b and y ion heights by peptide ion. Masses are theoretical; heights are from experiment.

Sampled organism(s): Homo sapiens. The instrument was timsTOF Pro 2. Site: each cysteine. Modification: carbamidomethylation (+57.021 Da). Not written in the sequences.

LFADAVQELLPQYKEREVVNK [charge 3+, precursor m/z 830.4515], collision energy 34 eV
261.1557/7549 y2
261.1598/5151 b2
332.1969/4336 b3
360.2242/3774 y3
447.2238/4949 b4
518.2609/3469 b5
617.3293/10000 b6
695.3779/4490 y11²⁺
745.3879/5767 b7
751.9199/6328 y12²⁺
808.4620/5205 y13²⁺
808.9377/5000 b14²⁺
872.9832/4236 y14²⁺
873.4789/2805 y7
937.0125/9951 y15²⁺
986.5468/5356 y16²⁺
987.5146/1887 b9
1022.0653/5410 y17²⁺
1079.5787/5918 y18²⁺
1100.5986/510 b10
1115.0973/5972 y19²⁺
1115.0994/5308 b19²⁺
1172.1208/6992 b20²⁺
1188.6316/4795 y20²⁺
1389.7485/3164 y11

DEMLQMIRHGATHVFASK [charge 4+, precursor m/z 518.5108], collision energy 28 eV
234.1448/4443 y2
245.0768/6338 b2
276.1630/7515 y5²⁺
376.1173/8237 b3
452.2504/7451 y4
527.7751/7715 y10²⁺
551.3188/5229 y5
605.8256/5884 y11²⁺
662.3677/7388 y12²⁺
688.3777/6665 y6
692.3290/10000 b12²⁺
727.8879/9736 y13²⁺
760.8585/6860 b13²⁺
789.4254/4509 y7
791.9172/8887 y14²⁺
848.4592/5034 y15²⁺
917.4839/3987 y9

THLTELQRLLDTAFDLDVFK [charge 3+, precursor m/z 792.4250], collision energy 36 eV
239.1139/3428 b2
352.1979/6001 b3
442.2316/3357 y7²⁺
453.2456/5215 b4
490.2696/7642 b8²⁺
546.8116/3787 b9²⁺
603.3537/8071 b10²⁺
621.3607/4570 y5
711.3910/8501 b12²⁺
736.3876/1786 y6
746.9095/6357 b13²⁺
883.4560/3428 y7
962.0148/6069 y16²⁺
992.0128/9927 b17²⁺
1012.5386/5288 y17²⁺
1069.0806/10000 y18²⁺
1283.6519/3286 y11
1320.7271/4714 b11

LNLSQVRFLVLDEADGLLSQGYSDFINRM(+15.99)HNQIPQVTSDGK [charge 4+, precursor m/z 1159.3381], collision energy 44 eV
655.3774/6992 b6
764.4301/5454 b13²⁺
811.4785/4407 b7
831.4207/3147 y8
857.4622/5176 b15²⁺
885.9729/5596 b16²⁺
942.5149/7271 b17²⁺
999.0569/5806 b18²⁺
1001.0022/7202 y17²⁺
1102.0316/8604 y19²⁺
1106.6023/7974 b20²⁺
1170.6993/3845 b10
1186.6062/10000 y11
1212.0741/5522 y21²⁺
1276.1034/5103 y22²⁺
1317.6741/5386 b24²⁺
1319.6194/979 y23²⁺

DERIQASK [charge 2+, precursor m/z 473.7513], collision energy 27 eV
305.1819/6230 y3
401.1779/7368 b3
433.2405/3948 y4
514.2620/8071 b4
546.3246/9297 y5
642.3206/5879 b5
702.4257/5703 y6
713.3577/5615 b6
800.3897/10000 b7

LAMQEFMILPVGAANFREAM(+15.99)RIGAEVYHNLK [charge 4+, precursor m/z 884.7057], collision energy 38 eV
316.1689/8159 b3
444.2275/3735 b4
573.2701/6953 b5
720.3385/3276 b6
851.3790/1897 b7
964.4631/1149 b8
1032.5258/7817 y17²⁺
1077.5471/1437 b9
1132.0736/4194 y20²⁺
1181.6079/10000 y21²⁺
1230.1343/3909 y22²⁺

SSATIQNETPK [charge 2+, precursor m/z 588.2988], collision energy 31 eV
345.2133/5581 y3
347.1561/4360 b4
474.2558/3547 y4
588.2988/9478 y5
716.3574/10000 y6
829.4414/6396 y7
930.4891/6567 y8
1001.5262/3604 y9

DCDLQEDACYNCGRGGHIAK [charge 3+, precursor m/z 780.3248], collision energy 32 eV
276.0649/1975 b2
331.2340/206 y3
391.0918/10000 b3
398.2328/3643 y8²⁺
504.1759/4363 b4
535.2697/2778 y10²⁺
582.3358/1440 y6
616.8013/3333 y11²⁺
632.2344/3745 b5
696.8166/2242 y12²⁺
732.3351/2676 y13²⁺
761.2770/2756 b6
789.8486/4485 y14²⁺
795.4584/1173 y8
854.3699/6851 y15²⁺
876.3040/2490 b7
918.3992/7471 y16²⁺
947.3411/1008 b8
955.4891/1873 y9
974.9413/2140 y17²⁺
1004.8702/2490 b17²⁺
1032.4547/5454 y18²⁺
1061.4122/2676 b18²⁺
1096.9308/741 b19²⁺
1232.5953/2551 y11
1270.4351/988 b10

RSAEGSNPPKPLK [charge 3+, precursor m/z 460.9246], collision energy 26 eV
315.1775/8022 b3
501.2416/6704 b5
582.3973/6265 y5
588.2736/6704 b6
702.3165/10000 b7

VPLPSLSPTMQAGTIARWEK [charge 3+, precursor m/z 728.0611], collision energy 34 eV
310.2125/6528 b3
452.2560/3125 y7²⁺
516.2853/7568 y9²⁺
580.3146/8540 y10²⁺
607.3813/6182 b6
645.8348/6387 y11²⁺
689.3729/5835 y5
694.4134/3125 b7
696.3586/3611 y12²⁺
744.8850/10000 y13²⁺
788.4011/5972 y14²⁺
802.4570/4583 y6
860.9744/9722 b17²⁺
888.4591/8613 y16²⁺
903.5047/764 y7
936.9855/6182 y17²⁺
960.5261/7915 y8
993.5275/7568 y18²⁺
1023.5543/2500 b10
1031.5632/4375 y9
1042.0538/8472 y19²⁺
1151.6129/6528 b11
1159.6218/6113 y10
1575.7948/1666 y14

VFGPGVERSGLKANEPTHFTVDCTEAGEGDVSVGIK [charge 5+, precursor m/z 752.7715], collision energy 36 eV
503.3188/4431 y5
516.2720/10000 y11²⁺
602.3872/6167 y6
717.4141/4431 y7
774.4356/6826 y8
818.3802/3833 y16²⁺
903.4782/5269 y9
960.4996/4250 y10
1012.5211/5688 b19²⁺
1063.0449/539 b20²⁺
1099.5895/6465 b11
1160.5793/5811 y12
1250.1079/2815 b23²⁺

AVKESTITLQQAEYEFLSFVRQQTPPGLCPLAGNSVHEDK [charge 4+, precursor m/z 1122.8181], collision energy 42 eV
391.1823/2739 y3
528.2413/2484 y4
583.7936/9170 y11²⁺
616.3301/4714 b6
627.3097/4714 y5
663.8090/10000 y12²⁺
830.4618/3376 b8
845.9145/5034 y16²⁺
846.4280/6626 b15²⁺
885.4061/3950 y8
956.4432/5098 y9
1102.5475/9619 y20²⁺
1166.5801/3250 y11
1221.1392/4841 b21²⁺
1326.6107/3630 y12
1399.7216/5669 b24²⁺
1399.7428/2039 b13
1690.8218/1720 y16

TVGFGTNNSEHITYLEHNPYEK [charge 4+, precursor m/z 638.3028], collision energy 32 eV
258.1448/3730 b3
439.2187/5083 y3
458.7116/6865 y7²⁺
515.2536/4109 y8²⁺
536.2715/6812 y4
647.3091/8594 y10²⁺
650.3144/4973 y5
761.3521/2324 b14²⁺
772.3806/5947 y12²⁺
787.3734/10000 y6
836.9019/4434 y13²⁺
880.4179/5566 y14²⁺
916.4159/3838 y7
937.4394/4919 y15²⁺
994.4609/6758 y16²⁺
1007.4429/2703 b10
1007.9663/4541 b18²⁺
1029.5000/6055 y8
1044.9847/4163 y17²⁺
1056.4927/2974 b19²⁺
1073.4955/7295 y18²⁺
1293.6110/4541 y10
1406.6951/2324 y11